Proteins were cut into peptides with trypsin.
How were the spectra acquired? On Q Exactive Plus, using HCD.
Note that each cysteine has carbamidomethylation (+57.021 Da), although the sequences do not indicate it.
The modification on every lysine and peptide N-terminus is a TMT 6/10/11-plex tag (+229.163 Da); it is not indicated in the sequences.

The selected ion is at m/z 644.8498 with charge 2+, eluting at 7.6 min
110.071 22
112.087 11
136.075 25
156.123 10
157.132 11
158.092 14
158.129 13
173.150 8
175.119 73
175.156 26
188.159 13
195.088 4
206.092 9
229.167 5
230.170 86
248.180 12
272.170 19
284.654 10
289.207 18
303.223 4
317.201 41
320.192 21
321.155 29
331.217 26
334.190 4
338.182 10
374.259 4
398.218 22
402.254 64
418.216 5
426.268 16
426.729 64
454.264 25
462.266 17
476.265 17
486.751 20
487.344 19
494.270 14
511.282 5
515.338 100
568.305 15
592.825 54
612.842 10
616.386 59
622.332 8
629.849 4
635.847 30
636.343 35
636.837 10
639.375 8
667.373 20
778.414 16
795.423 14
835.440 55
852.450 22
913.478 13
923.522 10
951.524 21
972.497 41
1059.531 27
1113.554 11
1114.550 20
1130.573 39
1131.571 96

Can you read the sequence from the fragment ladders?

Since the precursor at m/z 644.8498 has charge 2+, its neutral mass is 1287.685 Da.

y-ion series, C-terminus onward, starting at 19.018 (water plus a proton):
y1 175.119: +156.101 = R
y2 338.182: +163.063 = Y
y 494.270: +156.088 = a gap that may be R, or G + V (this step gives no order)
y 622.332: +128.062 = Q
y 778.414: +156.082 = a gap that may be R, or G + V (this step gives no order)
y 835.440: +57.026 = G
y 972.497: +137.057 = H
From the last y ion up to MH+: 316.20 = S with the terminal +229.16

We read the b series from the N-terminus, starting from a proton (1.007):
b1 317.201: +316.194 = S with the terminal +229.16
b2 454.264: +137.063 = H
b3 511.282: +57.018 = G
b4 568.305: +57.023 = G
b5 667.373: +99.068 = V
b6 795.423: +128.050 = Q
b7 852.450: +57.027 = G
b8 951.524: +99.074 = V
Step from the last b ion to MH+ less water: 319.16 = a gap that may be R + Y (this step gives no order)

Matched peptide: SHGGVQGVYR. Calculated mass: 1287.689 Da.

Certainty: secure, 99%
Peak annotations:
m/z 230.170: cleaved tag
m/z 175.119: y1+
m/z 426.729: b7++
m/z 835.440: y8+
m/z 317.201: b1+
m/z 972.497: y9+
m/z 636.343: precursor-NH3++
m/z 635.847: precursor-H2O++
m/z 321.155: y2-NH3+
m/z 136.075: Y immonium
m/z 454.264: b2+
m/z 110.071: H immonium
m/z 852.450: b7+
m/z 398.218: b6++
m/z 951.524: b8+
m/z 486.751: y9++
m/z 667.373: b5+
m/z 289.207: a1+
m/z 476.265: b8++
m/z 426.268: a2+
m/z 778.414: y7+
m/z 568.305: b4+
m/z 158.092: y1-NH3+
m/z 795.423: b6+
m/z 494.270: y4+
m/z 112.087: R-NH3 immonium
m/z 923.522: a8+
m/z 338.182: y2+
m/z 639.375: a5+
m/z 622.332: y5+
m/z 418.216: y8++
m/z 511.282: b3+
m/z 334.190: b5++
m/z 195.088: int. HG